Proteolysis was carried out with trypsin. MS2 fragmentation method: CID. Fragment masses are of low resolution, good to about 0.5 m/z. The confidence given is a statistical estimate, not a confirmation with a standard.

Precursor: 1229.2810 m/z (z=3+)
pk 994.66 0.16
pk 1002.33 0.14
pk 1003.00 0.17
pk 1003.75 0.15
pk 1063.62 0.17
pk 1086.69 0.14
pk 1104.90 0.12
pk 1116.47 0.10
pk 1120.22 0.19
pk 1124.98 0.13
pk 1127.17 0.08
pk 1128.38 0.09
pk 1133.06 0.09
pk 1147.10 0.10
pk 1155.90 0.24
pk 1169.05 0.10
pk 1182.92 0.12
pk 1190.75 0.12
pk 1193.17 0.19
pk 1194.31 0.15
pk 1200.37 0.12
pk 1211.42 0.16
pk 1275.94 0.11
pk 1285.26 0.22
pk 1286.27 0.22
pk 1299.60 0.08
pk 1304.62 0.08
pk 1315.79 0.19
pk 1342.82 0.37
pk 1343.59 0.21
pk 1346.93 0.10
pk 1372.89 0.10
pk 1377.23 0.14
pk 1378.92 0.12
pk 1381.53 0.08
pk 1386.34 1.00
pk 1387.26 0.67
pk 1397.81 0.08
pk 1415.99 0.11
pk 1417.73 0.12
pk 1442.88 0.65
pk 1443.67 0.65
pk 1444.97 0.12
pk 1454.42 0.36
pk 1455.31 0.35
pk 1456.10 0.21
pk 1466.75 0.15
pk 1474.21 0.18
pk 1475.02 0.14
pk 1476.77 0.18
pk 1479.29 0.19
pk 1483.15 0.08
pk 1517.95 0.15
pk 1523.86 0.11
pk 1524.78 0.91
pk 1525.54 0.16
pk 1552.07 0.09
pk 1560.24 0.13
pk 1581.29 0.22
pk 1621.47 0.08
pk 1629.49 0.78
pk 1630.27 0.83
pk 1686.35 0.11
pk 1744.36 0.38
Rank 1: VVDNPIYLSDMGAALTGAESHELQDVLEETNILK via the M+1 peak - low, 45%; VVDN(+0.98)PIYLSDMGAALTGAESHELQDVLEETNILK - very low, 15%; VVDNPIYLSDMGAALTGAESHELQDVLEETN(+0.98)ILK - very low, 5%
Annotation (top candidate): 1063.62 [y19++] | 1120.22 [y20++] | 1155.90 [y21++] | 1285.26 [y24++] | 1342.82 [y25++] | 1386.34 [y26++] | 1442.88 [y27++] | 1629.49 [y30++] | 1686.35 [y31++] | 1116.47 [b10] | 1304.62 [b12] | 1003.00 [b20++]